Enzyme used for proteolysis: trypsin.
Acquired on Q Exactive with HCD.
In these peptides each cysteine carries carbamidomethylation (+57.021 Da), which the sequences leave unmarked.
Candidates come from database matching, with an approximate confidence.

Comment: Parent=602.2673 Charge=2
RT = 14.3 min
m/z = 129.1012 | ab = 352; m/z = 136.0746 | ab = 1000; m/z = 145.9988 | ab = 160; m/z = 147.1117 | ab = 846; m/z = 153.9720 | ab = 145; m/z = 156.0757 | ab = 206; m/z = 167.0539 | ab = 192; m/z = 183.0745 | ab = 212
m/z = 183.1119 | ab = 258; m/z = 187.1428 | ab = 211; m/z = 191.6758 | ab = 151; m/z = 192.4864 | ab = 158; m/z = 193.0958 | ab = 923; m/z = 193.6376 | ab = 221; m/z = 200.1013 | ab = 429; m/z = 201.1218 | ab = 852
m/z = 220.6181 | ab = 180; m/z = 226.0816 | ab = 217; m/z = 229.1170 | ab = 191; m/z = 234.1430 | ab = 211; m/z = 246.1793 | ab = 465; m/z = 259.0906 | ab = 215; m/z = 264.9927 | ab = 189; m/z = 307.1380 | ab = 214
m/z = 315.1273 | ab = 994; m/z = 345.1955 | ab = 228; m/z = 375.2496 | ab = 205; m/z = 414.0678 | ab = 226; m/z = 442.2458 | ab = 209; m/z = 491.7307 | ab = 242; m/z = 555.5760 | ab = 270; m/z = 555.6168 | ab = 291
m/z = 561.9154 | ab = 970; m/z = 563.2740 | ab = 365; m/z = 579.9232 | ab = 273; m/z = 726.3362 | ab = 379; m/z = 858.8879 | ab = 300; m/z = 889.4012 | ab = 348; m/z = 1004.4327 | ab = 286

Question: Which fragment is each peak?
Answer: 129.1012 = y1-H2O; 136.0746 = Y immonium; 147.1117 = y1; 183.0745 = b2-NH3; 200.1013 = b2; 234.1430 = y2; 315.1273 = b3; 563.2740 = y6; 726.3362 = y7; 889.4012 = y8; 1004.4327 = y9

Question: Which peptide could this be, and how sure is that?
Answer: AQDYYGNSASK
Estimated confidence: confident
Not ruled out: none close

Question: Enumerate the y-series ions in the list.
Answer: y1, y2, y6, y7, y8 and y9.